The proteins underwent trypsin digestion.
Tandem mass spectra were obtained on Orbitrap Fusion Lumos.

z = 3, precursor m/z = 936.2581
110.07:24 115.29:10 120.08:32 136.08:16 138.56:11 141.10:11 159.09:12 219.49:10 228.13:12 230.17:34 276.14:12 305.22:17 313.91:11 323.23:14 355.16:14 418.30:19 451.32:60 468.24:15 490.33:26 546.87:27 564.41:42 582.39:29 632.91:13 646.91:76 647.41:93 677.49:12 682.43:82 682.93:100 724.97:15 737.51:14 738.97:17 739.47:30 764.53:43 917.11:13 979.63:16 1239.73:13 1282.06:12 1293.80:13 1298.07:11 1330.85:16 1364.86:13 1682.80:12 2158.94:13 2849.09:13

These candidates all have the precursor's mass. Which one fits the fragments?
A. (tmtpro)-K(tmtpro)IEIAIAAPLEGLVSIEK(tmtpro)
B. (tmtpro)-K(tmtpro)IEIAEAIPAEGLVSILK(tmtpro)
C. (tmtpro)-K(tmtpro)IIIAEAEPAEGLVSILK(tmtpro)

B, (tmtpro)-K(tmtpro)IEIAEAIPAEGLVSILK(tmtpro).

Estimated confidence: firm, 99%
Peak identities:
whole tag: 305.22
int PAEG: 355.16
y1: 451.32
b3 2+: 490.33
b4 2+: 546.87
y2: 564.41
b5 2+: 582.39
b6 2+: 646.91
b6 2+ isotope: 647.41
y3: 677.49
b7 2+: 682.43
b7 2+ isotope: 682.93
b1: 737.51
b8 2+: 738.97
b8 2+ isotope: 739.47
y4: 764.53
b3: 979.63
y10: 1330.85